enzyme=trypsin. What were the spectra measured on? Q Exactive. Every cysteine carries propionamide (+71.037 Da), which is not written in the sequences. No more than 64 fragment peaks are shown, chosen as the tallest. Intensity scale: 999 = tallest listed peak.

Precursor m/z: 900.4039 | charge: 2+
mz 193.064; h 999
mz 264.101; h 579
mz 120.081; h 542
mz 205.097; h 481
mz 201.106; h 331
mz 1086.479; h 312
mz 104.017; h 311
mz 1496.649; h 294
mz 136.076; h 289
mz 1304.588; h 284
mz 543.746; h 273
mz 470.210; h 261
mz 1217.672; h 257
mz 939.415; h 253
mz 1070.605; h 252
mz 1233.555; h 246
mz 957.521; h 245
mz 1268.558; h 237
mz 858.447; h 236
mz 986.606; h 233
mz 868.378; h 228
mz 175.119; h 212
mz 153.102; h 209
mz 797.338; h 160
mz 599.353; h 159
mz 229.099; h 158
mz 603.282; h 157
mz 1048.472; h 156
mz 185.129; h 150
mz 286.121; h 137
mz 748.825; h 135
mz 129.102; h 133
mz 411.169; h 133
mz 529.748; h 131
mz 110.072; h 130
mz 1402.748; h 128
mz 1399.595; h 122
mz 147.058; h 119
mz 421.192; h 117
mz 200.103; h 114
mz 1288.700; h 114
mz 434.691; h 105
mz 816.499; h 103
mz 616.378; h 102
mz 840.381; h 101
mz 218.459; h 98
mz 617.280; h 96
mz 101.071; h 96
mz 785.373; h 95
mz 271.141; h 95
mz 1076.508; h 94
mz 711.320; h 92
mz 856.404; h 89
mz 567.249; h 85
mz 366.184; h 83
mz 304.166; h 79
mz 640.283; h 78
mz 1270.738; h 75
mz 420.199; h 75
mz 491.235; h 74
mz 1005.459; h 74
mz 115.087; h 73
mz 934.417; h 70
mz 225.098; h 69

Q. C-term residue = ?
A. Cysteine (C)

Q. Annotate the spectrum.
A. y1 193.064 | y2 264.101 | imm F 120.081 | b2 205.097 | y14 1496.649 | imm Y 136.076 | y12 1268.558 | y10 1048.472 | PMG internal 286.121 | y14^2+ 748.825 | y3 411.169 | imm H 110.072 | y13 1399.595 | AFF internal 366.184 | b3 304.166 | y8 934.417

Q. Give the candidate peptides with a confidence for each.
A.
1) FGVPMGYGGPHAAFFAC	0.99

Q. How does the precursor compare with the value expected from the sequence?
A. theoretical_mz=900.4053; error=-1.5 ppm.